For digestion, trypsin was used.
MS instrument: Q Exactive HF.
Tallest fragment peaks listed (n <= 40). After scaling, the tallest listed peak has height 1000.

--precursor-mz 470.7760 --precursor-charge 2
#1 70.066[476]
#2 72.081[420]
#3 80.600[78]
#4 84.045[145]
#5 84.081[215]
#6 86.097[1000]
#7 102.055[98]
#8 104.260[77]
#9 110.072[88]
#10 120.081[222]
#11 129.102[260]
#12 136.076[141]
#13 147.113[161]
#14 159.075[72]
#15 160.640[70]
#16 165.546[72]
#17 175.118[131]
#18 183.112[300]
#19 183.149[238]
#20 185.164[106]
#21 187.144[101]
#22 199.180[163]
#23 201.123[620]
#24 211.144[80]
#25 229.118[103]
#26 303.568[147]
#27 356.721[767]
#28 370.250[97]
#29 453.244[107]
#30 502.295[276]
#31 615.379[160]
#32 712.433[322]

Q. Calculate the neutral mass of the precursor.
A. Using (m/z − 1.00728) × 2, the mass is 939.537 Da.

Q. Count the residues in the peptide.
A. It contains 8 residues.

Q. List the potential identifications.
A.
1) EVPINQLK, probability 95%

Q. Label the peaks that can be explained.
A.
70.066  immonium P
72.081  immonium V
84.045  immonium E-H2O
84.081  immonium K-NH3
86.097  immonium L/I
102.055  a1
129.102  y1-H2O
147.113  y1
183.149  internal PI-CO
201.123  a2
211.144  internal PI
229.118  b2
356.721  y6++
453.244  internal PINQ
502.295  y4
615.379  y5
712.433  y6

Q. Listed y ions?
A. y1, y4, y5 and y6.

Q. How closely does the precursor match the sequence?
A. Taking 470.7767 as the calculated m/z, the error equals -1.6 ppm.

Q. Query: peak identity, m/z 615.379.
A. Peak at m/z 615.379, assigned y5: the last 5 residues (INQLK), charge 1+.